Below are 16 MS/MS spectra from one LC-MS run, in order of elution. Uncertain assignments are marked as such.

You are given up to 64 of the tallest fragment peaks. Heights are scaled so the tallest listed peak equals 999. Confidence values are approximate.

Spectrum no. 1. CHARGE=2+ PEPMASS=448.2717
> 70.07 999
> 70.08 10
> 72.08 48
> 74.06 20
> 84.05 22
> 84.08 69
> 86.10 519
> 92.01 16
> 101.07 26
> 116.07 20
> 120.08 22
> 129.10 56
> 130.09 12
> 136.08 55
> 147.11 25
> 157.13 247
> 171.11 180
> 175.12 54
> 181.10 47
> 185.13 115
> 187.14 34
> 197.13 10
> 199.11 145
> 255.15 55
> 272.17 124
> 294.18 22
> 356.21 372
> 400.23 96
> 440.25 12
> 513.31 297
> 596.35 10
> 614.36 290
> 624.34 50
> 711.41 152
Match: LAPTIQPR
Estimated confidence: near certain
Cleavages seen: 6 of 7
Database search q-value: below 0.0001
Taxon: Phaeocystis antarctica
Peak assignments: {"175.12": "y1", "272.17": "y2", "400.23": "y3", "513.31": "y4", "614.36": "y5", "711.41": "y6", "356.21": "y6 2+", "185.13": "b2", "255.15": "y2-NH3", "596.35": "y5-H2O", "157.13": "a2", "171.11": "int(PT-CO)", "181.10": "int(PT-H2O)", "199.11": "int(PT)", "440.25": "int(PTIQ)", "70.07": "imm(P)", "74.06": "imm(T)", "84.05": "imm(Q-NH3)", "86.10": "imm(L/I)", "101.07": "imm(Q)"}

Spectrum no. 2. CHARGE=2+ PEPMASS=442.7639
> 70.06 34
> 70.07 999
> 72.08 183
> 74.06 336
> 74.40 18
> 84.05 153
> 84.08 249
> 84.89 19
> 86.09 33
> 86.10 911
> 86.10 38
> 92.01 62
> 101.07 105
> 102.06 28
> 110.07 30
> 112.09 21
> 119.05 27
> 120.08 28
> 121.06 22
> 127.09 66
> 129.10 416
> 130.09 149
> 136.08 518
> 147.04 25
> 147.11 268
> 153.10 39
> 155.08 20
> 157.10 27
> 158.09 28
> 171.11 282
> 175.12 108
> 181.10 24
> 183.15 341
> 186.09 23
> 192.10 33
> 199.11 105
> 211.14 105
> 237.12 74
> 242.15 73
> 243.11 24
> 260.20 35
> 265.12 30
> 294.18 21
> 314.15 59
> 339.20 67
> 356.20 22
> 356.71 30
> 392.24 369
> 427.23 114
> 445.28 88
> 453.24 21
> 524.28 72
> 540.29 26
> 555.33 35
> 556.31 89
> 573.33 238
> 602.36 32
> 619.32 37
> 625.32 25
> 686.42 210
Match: TPIQNALK
Estimated confidence: near certain
Cleavages seen: 6 of 7
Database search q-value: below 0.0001
Taxon: Phaeocystis antarctica
Peak assignments: {"147.11": "y1", "260.20": "y2", "445.28": "y4", "573.33": "y5", "686.42": "y6", "392.24": "y7 2+", "199.11": "b2", "625.32": "b6", "129.10": "y1-H2O", "130.09": "y1-NH3", "556.31": "y5-NH3", "181.10": "b2-H2O", "294.18": "b3-H2O", "74.06": "a1", "171.11": "a2", "158.09": "int(NA-CO)", "183.15": "int(PI-CO)", "186.09": "int(NA)", "211.14": "int(PI)", "242.15": "int(IQ)", "243.11": "int(QN)", "314.15": "int(QNA)", "339.20": "int(PIQ)", "427.23": "int(IQNA)", "524.28": "int(PIQNA)", "70.07": "imm(P)", "84.05": "imm(Q-NH3)", "84.08": "imm(K-NH3)", "86.10": "imm(L/I)", "101.07": "imm(Q)"}

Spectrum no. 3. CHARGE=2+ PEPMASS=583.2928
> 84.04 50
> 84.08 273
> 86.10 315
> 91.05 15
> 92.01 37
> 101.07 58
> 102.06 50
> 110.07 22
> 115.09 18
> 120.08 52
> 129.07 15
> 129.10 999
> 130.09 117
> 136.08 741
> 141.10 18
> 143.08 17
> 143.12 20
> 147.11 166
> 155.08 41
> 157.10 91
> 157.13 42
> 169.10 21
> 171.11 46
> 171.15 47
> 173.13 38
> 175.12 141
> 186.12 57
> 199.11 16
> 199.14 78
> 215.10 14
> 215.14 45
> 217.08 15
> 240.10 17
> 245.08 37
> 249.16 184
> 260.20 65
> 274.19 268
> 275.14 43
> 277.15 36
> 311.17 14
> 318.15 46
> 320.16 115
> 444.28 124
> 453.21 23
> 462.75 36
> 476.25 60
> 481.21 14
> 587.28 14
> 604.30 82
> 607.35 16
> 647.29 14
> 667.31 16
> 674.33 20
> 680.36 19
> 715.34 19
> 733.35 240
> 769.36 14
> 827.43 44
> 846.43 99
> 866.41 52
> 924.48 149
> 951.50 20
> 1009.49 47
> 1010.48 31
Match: GVYIEQSDVR
Estimated confidence: very likely
Cleavages seen: 6 of 9
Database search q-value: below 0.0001
Taxon: Phaeocystis antarctica
Peak assignments: {"175.12": "y1", "274.19": "y2", "604.30": "y5", "733.35": "y6", "846.43": "y7", "1009.49": "y8", "157.10": "b2", "320.16": "b3", "587.28": "y5-NH3", "715.34": "y6-H2O", "129.10": "a2", "215.10": "int(DV)", "249.16": "int(YI-CO)", "277.15": "int(YI)", "84.04": "imm(E-H2O)", "86.10": "imm(L/I)", "101.07": "imm(Q)", "102.06": "imm(E)", "136.08": "imm(Y)"}

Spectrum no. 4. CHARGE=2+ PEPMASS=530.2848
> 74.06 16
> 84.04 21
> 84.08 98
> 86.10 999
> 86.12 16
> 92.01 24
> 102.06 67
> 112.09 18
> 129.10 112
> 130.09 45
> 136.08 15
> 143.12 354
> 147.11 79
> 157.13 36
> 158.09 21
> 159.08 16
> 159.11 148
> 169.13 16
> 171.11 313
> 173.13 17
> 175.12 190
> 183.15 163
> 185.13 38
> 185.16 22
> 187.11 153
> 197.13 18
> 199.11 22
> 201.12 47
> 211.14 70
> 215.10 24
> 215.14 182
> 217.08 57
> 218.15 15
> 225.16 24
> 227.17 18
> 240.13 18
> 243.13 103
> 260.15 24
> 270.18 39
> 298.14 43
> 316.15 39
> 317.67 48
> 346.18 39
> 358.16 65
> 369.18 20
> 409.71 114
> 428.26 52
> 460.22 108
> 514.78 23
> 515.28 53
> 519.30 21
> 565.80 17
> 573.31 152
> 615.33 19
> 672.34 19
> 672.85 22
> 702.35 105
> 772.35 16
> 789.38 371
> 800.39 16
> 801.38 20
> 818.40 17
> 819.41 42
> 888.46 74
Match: LLMEINNGR
Estimated confidence: near certain
Cleavages seen: 6 of 8
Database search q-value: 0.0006
Taxon: Phaeocystis antarctica
Peak assignments: {"175.12": "y1", "346.18": "y3", "460.22": "y4", "573.31": "y5", "702.35": "y6", "227.17": "b2", "158.09": "y1-NH3", "84.04": "imm(E-H2O)", "86.10": "imm(L/I)", "102.06": "imm(E)", "112.09": "imm(R-NH3)"}

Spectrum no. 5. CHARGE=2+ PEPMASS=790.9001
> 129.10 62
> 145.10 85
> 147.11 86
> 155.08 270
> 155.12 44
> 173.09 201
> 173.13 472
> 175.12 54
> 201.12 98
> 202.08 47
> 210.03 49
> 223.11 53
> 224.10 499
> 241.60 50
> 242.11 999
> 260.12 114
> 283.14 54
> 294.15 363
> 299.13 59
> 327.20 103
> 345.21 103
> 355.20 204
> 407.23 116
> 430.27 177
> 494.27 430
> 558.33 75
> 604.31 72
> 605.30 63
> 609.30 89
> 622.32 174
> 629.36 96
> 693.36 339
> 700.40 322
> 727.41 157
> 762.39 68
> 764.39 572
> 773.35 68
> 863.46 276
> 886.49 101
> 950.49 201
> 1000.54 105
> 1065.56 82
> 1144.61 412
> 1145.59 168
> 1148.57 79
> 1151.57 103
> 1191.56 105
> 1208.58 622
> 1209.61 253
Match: ATSIGSNSVAAQSLM(+15.99)K
Estimated confidence: near certain
Cleavages seen: 13 of 15
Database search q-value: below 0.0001
Taxon: Phaeocystis antarctica
Peak assignments: {"147.11": "y1", "294.15": "y2", "407.23": "y3", "494.27": "y4", "622.32": "y5", "693.36": "y6", "764.39": "y7", "863.46": "y8", "950.49": "y9", "1151.57": "y11", "1208.58": "y12", "173.09": "b2", "260.12": "b3", "129.10": "y1-H2O", "430.27": "y4-CH4SO", "604.31": "y5-H2O", "605.30": "y5-NH3", "629.36": "y6-CH4SO", "700.40": "y7-CH4SO", "886.49": "y9-CH4SO", "1000.54": "y10-CH4SO", "1191.56": "y12-NH3", "155.08": "b2-H2O", "242.11": "b3-H2O", "355.20": "b4-H2O", "145.10": "a2", "173.13": "int(SI-CO)", "201.12": "int(SI)", "202.08": "int(SN)"}

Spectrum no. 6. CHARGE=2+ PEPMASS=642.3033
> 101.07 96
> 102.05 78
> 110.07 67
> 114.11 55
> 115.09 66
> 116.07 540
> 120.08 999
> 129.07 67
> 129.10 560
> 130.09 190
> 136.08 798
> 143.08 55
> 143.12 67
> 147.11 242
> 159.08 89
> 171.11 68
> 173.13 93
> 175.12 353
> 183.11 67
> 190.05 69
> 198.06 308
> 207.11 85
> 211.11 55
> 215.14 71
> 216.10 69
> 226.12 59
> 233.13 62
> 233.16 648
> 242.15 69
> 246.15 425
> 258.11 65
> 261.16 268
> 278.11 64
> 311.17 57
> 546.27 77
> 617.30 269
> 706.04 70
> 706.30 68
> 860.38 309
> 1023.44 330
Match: FLYNEANADAR
Estimated confidence: near certain
Cleavages seen: 6 of 10
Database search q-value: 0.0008
Taxon: Phaeocystis antarctica
Peak assignments: {"175.12": "y1", "246.15": "y2", "546.27": "y5", "617.30": "y6", "860.38": "y8", "1023.44": "y9", "261.16": "b2", "233.16": "a2", "258.11": "int(ADA)", "278.11": "int(YN)", "102.05": "imm(E)", "120.08": "imm(F)", "136.08": "imm(Y)"}

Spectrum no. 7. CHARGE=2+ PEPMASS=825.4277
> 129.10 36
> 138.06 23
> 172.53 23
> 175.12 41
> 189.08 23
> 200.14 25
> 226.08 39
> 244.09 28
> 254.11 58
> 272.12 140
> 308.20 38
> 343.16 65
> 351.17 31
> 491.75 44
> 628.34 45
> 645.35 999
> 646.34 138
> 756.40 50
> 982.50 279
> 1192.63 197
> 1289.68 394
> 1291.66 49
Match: STTAPPLPEGAPTPSAR
Estimated confidence: very likely
Cleavages seen: 7 of 16
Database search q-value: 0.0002
Taxon: Phaeocystis antarctica
Peak assignments: {"175.12": "y1", "628.34": "y6", "756.40": "y8", "982.50": "y10", "491.75": "y10 2+", "1192.63": "y12", "1289.68": "y13", "645.35": "y13 2+", "189.08": "b2", "272.12": "b3-H2O", "343.16": "b4-H2O", "308.20": "int(PPL)"}

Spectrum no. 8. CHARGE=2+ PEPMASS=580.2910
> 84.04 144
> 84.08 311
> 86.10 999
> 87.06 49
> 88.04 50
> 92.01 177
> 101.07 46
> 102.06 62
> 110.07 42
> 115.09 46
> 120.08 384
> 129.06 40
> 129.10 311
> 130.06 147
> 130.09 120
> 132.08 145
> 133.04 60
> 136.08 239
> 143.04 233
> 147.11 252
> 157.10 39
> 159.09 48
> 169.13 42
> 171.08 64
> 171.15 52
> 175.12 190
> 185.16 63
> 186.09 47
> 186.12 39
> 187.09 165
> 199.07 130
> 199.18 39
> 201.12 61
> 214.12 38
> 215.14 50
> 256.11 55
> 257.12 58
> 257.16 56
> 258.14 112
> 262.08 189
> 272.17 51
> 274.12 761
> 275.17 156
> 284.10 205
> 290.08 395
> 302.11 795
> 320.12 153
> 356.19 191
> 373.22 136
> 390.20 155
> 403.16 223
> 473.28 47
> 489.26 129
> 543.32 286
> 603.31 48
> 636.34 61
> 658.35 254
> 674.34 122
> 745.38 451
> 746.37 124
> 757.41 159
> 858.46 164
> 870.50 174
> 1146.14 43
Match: C(+57.02)ELVDGIPTR
Estimated confidence: near certain
Cleavages seen: 6 of 9
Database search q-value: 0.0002
Taxon: Phaeocystis antarctica
Peak assignments: {"175.12": "y1", "373.22": "y3", "543.32": "y5", "658.35": "y6", "757.41": "y7", "870.50": "y8", "290.08": "b2", "403.16": "b3", "356.19": "y3-NH3", "133.04": "a1", "262.08": "a2", "84.04": "imm(E-H2O)", "86.10": "imm(L/I)", "88.04": "imm(D)", "102.06": "imm(E)"}

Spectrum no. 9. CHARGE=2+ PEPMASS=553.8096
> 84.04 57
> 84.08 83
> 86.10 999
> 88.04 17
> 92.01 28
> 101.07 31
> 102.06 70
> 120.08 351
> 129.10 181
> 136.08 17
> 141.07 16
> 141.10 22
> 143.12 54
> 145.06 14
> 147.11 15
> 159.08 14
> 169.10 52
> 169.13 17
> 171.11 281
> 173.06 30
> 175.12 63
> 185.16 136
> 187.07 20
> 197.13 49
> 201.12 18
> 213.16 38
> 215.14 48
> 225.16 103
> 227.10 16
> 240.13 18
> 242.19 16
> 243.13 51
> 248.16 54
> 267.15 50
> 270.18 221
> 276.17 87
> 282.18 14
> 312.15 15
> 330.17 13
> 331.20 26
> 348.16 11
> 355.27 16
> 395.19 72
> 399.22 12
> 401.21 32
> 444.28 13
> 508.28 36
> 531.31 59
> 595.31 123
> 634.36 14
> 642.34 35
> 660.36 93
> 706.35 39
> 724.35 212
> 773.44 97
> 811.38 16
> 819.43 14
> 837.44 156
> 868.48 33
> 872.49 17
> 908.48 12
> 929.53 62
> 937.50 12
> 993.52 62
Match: IGVIESLM(+15.99)TK
Estimated confidence: near certain
Cleavages seen: 9 of 9
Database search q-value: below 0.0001
Taxon: Phaeocystis antarctica
Peak assignments: {"147.11": "y1", "248.16": "y2", "395.19": "y3", "508.28": "y4", "595.31": "y5", "724.35": "y6", "837.44": "y7", "993.52": "y9", "171.11": "b2", "270.18": "b3", "129.10": "y1-H2O", "444.28": "y4-CH4SO", "531.31": "y5-CH4SO", "660.36": "y6-CH4SO", "706.35": "y6-H2O", "773.44": "y7-CH4SO", "819.43": "y7-H2O", "929.53": "y9-CH4SO", "143.12": "a2", "242.19": "a3", "185.16": "int(VI-CO)", "201.12": "int(SL)", "213.16": "int(VI)", "215.14": "int(IE-CO)", "243.13": "int(IE)", "312.15": "int(IES-H2O)", "330.17": "int(IES)", "348.16": "int(SLM(+15.99))", "399.22": "int(GVIE)", "84.04": "imm(E-H2O)", "84.08": "imm(K-NH3)", "86.10": "imm(L/I)", "102.06": "imm(E)"}

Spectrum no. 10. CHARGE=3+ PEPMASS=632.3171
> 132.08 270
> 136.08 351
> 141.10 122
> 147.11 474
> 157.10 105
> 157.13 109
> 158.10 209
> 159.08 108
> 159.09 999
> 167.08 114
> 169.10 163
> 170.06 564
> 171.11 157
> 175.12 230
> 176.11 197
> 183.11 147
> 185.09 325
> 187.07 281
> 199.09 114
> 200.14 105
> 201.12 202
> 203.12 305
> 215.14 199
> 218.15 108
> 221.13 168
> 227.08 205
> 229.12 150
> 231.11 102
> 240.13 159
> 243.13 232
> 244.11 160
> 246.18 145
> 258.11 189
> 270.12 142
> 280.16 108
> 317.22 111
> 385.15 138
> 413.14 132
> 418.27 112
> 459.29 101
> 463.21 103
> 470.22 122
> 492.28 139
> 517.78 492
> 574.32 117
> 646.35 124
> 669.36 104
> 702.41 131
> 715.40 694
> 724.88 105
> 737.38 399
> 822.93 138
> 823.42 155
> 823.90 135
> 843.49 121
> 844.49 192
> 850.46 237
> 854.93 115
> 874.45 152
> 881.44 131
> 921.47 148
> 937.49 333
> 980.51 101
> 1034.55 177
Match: WGADQSFM(+15.99)LKPAETAVK
Estimated confidence: near certain
Cleavages seen: 9 of 16
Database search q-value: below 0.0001
Taxon: Phaeocystis antarctica
Peak assignments: {"147.11": "y1", "246.18": "y2", "317.22": "y3", "418.27": "y4", "715.40": "y7", "843.49": "y8", "669.36": "y12 2+", "854.93": "y16 2+", "244.11": "b2", "201.12": "y4-NH3 2+", "724.88": "y13-NH3 2+", "822.93": "y16-CH4SO 2+", "470.22": "int(PAETA)", "159.09": "imm(W)"}
Further peaks fit a co-eluting peptide: LDPSIYDAIQK [z=2] - b2 229.12, y4 459.29, y5 574.32, y6 737.38, y7 850.46, y8 937.49, y9 1034.55

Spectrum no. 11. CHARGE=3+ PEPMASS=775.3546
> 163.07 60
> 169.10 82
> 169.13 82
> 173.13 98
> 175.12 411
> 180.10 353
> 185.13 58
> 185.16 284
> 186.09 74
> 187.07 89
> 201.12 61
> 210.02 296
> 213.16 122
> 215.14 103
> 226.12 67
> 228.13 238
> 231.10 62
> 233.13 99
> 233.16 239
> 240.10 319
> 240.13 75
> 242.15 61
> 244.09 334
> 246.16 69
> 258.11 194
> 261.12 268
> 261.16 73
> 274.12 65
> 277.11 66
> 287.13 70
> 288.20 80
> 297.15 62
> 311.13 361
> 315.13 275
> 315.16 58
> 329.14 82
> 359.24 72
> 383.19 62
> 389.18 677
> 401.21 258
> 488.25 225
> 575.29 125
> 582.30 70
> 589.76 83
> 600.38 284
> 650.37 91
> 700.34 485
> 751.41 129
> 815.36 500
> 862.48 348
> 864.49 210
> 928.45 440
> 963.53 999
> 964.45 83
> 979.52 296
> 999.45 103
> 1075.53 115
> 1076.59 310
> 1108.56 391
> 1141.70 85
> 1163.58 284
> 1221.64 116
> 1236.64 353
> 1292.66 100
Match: FLNEDNGLQM(+15.99)AFLDGNQPER
Estimated confidence: very likely
Cleavages seen: 6 of 19
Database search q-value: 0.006
Taxon: Phaeocystis antarctica
Peak assignments: {"175.12": "y1", "401.21": "y3", "700.34": "y6", "815.36": "y7", "928.45": "y8", "261.16": "b2", "287.13": "y2-NH3", "233.16": "a2", "389.18": "int(LQM(+15.99))"}

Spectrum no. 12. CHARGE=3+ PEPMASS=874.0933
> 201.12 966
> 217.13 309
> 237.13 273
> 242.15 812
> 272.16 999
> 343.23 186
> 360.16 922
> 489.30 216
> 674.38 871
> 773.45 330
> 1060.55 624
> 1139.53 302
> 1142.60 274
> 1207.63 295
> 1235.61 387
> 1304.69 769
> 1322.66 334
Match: TVAVYNTGSM(+15.99)EFPFDATVANTGLAK
Estimated confidence: very likely
Cleavages seen: 8 of 24
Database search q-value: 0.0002
Taxon: Phaeocystis antarctica
Peak assignments: {"489.30": "y5", "674.38": "y7", "773.45": "y8", "1060.55": "y11", "1207.63": "y12", "1304.69": "y13", "201.12": "b2", "272.16": "b3", "242.15": "int(GLA)", "360.16": "int(PFD)"}

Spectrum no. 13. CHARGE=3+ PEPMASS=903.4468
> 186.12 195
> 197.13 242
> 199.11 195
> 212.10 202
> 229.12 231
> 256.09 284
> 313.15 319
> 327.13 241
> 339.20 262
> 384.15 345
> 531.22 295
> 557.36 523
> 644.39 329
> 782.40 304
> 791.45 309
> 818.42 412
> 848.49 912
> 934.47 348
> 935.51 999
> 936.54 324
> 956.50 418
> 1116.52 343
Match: GDTAGFPVAADAPNTQM(+15.99)LSGFSPSLLK
Estimated confidence: toss-up
Peak assignments: {"557.36": "y5", "644.39": "y6", "791.45": "y7", "848.49": "y8", "935.51": "y9", "818.42": "y15 2+", "256.09": "b3-H2O", "327.13": "b4-H2O", "384.15": "b5-H2O", "531.22": "b6-H2O", "197.13": "int(PV)", "212.10": "int(PN)", "313.15": "int(PNT)", "339.20": "int(PVAA)"}

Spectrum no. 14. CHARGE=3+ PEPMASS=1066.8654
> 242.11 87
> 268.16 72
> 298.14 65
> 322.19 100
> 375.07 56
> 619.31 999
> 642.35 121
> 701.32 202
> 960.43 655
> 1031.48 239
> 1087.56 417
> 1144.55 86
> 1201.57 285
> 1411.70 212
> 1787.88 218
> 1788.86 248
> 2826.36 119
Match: AETALRPGYQPGNLGFDPLGLAPEDPAEFR
Estimated confidence: very likely
Cleavages seen: 10 of 29
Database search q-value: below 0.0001
Taxon: Phaeocystis antarctica
Peak assignments: {"322.19": "y2", "619.31": "y5", "960.43": "y8", "1031.48": "y9", "1144.55": "y10", "1201.57": "y11", "1411.70": "y13", "2826.36": "y26", "642.35": "b6", "1087.56": "b10", "1787.88": "b17", "268.16": "int(PLG)", "298.14": "int(APE)"}

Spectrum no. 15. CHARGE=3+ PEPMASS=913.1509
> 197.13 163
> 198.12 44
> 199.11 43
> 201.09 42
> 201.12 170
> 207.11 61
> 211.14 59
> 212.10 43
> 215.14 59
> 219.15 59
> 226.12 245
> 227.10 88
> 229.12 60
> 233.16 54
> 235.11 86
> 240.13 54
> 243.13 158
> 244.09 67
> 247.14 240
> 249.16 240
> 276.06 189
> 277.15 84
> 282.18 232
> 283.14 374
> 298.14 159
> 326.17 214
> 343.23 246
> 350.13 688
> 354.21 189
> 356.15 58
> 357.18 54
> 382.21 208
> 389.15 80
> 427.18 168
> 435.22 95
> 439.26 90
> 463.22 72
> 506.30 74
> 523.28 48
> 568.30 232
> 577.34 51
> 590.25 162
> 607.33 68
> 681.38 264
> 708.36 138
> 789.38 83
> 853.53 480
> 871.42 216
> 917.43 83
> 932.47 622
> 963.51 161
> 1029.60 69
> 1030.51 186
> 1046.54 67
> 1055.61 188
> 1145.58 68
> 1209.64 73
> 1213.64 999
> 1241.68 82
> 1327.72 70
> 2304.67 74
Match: YADIPVELELPQGVPALPEEAYPVK
Estimated confidence: very likely
Cleavages seen: 10 of 24
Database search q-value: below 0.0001
Taxon: Phaeocystis antarctica
Peak assignments: {"343.23": "y3", "506.30": "y4", "577.34": "y5", "932.47": "y8", "523.28": "y9 2+", "1213.64": "y11", "607.33": "y11 2+", "235.11": "b2", "350.13": "b3", "463.22": "b4", "1030.51": "b9", "207.11": "a2", "435.22": "a4", "282.18": "int(PAL)", "283.14": "int(PQG)", "326.17": "int(DIP)", "356.15": "int(PEE)", "382.21": "int(PQGV)", "427.18": "int(PEEA)", "439.26": "int(IPVE)", "568.30": "int(PVELE)", "590.25": "int(PEEAY)", "681.38": "int(PVELEL)"}

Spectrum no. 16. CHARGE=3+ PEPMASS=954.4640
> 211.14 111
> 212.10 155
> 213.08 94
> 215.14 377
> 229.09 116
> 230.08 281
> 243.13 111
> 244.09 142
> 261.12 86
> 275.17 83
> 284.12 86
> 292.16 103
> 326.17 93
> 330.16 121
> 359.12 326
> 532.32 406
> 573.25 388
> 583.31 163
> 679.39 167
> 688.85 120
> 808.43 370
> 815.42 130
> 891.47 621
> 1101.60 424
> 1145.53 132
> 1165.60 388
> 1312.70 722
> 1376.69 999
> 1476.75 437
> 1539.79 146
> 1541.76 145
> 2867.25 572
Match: TIDNELEDTYKYPNPIM(+15.99)EFPLFR
Estimated confidence: very likely
Cleavages seen: 8 of 22
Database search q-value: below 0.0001
Peak assignments: {"532.32": "y4", "679.39": "y5", "808.43": "y6", "1165.60": "y9", "583.31": "y9 2+", "1376.69": "y11", "688.85": "y11 2+", "215.14": "b2", "330.16": "b3", "573.25": "b5", "891.47": "y7-CH4SO", "1101.60": "y9-CH4SO", "1312.70": "y11-CH4SO", "211.14": "int(PI)", "212.10": "int(PN)", "230.08": "int(DN)", "243.13": "int(EL)", "244.09": "int(NE)", "261.12": "int(YP)", "292.16": "int(YK)", "359.12": "int(DNE)"}

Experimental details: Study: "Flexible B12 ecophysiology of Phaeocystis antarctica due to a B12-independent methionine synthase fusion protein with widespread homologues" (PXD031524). Sampled organism(s): Phaeocystis antarctica. The study examines how the Antarctic haptophyte Phaeocystis antarctica responds to a matrix of iron and vitamin B12 conditions, testing whether it requires B12. Cultures were analysed by label-free shotgun proteomics with proteogenomics, which detected a B12-independent methionine synthase fusion protein (MetE-fusion). enzyme=trypsin. Instrument used: Q Exactive.